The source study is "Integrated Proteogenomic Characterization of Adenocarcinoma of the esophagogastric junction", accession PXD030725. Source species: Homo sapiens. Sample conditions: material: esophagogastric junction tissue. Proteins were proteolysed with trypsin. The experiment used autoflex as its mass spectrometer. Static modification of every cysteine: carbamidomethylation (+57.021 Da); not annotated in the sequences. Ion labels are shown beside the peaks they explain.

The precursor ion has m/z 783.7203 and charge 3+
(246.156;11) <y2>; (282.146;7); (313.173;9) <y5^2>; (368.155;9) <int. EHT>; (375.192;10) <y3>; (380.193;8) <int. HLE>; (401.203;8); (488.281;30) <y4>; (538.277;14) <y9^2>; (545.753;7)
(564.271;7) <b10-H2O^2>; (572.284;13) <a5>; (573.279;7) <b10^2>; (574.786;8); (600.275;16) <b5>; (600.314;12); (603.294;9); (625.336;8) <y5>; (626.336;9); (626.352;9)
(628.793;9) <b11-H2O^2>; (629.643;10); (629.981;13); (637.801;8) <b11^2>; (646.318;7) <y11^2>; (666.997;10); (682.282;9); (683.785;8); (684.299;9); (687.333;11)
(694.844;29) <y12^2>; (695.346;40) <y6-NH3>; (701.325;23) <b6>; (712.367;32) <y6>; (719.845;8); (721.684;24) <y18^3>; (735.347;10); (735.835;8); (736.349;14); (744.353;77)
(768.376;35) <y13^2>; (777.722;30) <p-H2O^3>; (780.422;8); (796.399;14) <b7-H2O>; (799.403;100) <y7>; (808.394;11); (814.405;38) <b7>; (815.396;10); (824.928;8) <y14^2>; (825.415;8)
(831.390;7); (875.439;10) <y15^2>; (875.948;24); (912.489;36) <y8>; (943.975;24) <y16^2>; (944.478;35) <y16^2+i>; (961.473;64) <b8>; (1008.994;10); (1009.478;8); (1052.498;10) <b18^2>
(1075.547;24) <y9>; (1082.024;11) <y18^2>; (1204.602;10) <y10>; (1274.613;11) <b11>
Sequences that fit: {"SVFEHTIFPSEYLSSHLEAR": "99%"}
Modified residues: none | Theoretical neutral mass: 2348.1437 Da | Precursor mass error: -2.0 ppm | Intensity explained: 69% | Bonds covered: 16 of 19 | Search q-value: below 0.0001 | Measured neutral mass: 2348.139 Da | Specificity: one end was not made by the enzyme | Order not fixed by the main ion series: S1-V2, F3-E4, A19-R20